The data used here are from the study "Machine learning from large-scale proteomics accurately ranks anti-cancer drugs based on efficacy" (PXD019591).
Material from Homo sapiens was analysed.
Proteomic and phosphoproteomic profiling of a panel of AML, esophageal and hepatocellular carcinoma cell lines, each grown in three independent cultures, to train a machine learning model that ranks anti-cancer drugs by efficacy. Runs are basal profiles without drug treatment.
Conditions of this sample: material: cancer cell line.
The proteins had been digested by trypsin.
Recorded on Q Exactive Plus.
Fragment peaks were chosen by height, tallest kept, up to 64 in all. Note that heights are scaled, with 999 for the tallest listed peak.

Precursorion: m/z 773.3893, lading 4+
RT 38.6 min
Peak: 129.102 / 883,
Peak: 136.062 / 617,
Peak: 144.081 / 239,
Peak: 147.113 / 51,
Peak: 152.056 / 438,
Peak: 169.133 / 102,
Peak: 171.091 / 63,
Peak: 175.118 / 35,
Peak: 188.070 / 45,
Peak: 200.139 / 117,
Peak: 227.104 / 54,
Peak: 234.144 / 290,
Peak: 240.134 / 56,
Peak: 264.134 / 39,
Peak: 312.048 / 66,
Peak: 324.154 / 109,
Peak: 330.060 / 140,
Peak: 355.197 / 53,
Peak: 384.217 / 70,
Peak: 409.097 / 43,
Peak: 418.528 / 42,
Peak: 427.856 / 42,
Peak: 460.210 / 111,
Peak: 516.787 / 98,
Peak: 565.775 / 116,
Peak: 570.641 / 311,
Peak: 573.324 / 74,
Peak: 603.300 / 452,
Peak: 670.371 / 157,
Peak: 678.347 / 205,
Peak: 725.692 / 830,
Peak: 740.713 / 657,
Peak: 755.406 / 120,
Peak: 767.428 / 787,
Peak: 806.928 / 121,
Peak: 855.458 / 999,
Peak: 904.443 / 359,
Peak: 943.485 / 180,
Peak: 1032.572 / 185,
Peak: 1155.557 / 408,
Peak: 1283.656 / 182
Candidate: KQQQLEEEAAKPPEPEKPVS(+79.97)PPPIESK (strong, 90%)
Error: -1.3 ppm; Source protein: Nuclear receptor corepressor 2 (NCOR2, Q9Y618); Position in protein: 196-222; Organism: Homo sapiens; Order taken from the database: K1-E6, E7-A10, P12-K17, P18-S20, P23-E25
Assigned peaks: {"147.113": "y1", "234.144": "y2", "573.324": "y5", "670.371": "y6", "767.428": "y7", "384.217": "y7++", "565.775": "y10++", "904.443": "y16++", "603.300": "y16+++", "755.406": "b6", "1155.557": "b10", "1283.656": "b11", "129.102": "y1-H2O", "1032.572": "y10-H3PO4", "516.787": "y10-H3PO4++", "806.928": "y15-H3PO4++", "855.458": "y16-H3PO4++", "240.134": "b2-NH3", "200.139": "internal-AK", "227.104": "internal-PE", "324.154": "internal-PPE", "355.197": "internal-PEK", "678.347": "internal-PPEPEK"}